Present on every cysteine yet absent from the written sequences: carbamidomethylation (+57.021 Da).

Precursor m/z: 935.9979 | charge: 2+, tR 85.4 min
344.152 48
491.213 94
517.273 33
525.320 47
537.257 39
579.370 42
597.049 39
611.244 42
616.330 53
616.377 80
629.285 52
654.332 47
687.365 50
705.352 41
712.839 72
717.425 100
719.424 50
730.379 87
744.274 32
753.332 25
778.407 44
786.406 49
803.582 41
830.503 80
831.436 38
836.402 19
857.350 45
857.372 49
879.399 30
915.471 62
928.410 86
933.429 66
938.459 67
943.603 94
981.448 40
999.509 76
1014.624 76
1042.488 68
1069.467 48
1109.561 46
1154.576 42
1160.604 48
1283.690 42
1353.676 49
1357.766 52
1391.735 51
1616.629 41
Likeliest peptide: SQYLDDIAILTGATVIR and a sodium ion in place of a proton (+21.982 Da), position not fixed by the fragments
Probability correct: 40%
Alternative assignments: anything else (60%)
Measured neutral mass: 1869.981 Da
Assigned peaks: {"b_5-18": 611.244, "y_6": 616.377, "y_7": 717.425, "b_6": 744.274, "y_8": 830.503, "b_7": 857.372, "b_8": 928.410, "y_9": 943.603, "y_10": 1014.624, "b_10": 1154.576}

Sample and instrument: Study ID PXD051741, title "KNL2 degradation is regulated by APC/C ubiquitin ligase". The sample under study is from Arabidopsis thaliana. Sample conditions: extract: IgG bead affinity purification, in-gel tryptic digest. The peptides come from proteins digested with trypsin. Run on maXis.